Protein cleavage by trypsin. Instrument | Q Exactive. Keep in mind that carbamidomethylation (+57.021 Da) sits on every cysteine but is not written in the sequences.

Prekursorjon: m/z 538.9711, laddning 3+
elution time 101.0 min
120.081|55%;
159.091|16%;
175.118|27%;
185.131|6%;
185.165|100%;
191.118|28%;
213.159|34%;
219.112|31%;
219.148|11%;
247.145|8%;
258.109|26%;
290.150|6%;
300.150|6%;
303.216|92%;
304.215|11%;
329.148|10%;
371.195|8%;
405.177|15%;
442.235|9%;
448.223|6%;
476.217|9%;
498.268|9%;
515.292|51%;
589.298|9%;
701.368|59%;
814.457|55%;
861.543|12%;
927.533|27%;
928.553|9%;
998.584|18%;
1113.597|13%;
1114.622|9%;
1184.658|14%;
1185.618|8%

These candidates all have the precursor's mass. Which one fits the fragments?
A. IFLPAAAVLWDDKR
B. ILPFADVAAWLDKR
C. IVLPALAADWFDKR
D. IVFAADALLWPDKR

D
Series b and y, matched ions: 2 for A, 2 for B, 3 for C and 10 for D.

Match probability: 99%
Ion assignments:
120.08  imm(F)
159.09  imm(W)
175.12  y(1)
185.17  a(2)
191.12  internal-FA-CO
213.16  b(2)
219.11  internal-FA
219.15  internal-VF-CO
247.15  internal-VF
258.11  internal-AAD
290.15  internal-FAA
303.22  y(2)
371.20  internal-ADAL
405.18  internal-FAAD
498.27  y(4)-NH3
515.29  y(4)
701.37  y(5)
814.46  y(6)
927.53  y(7)
998.58  y(8)
1113.60  y(9)
1184.66  y(10)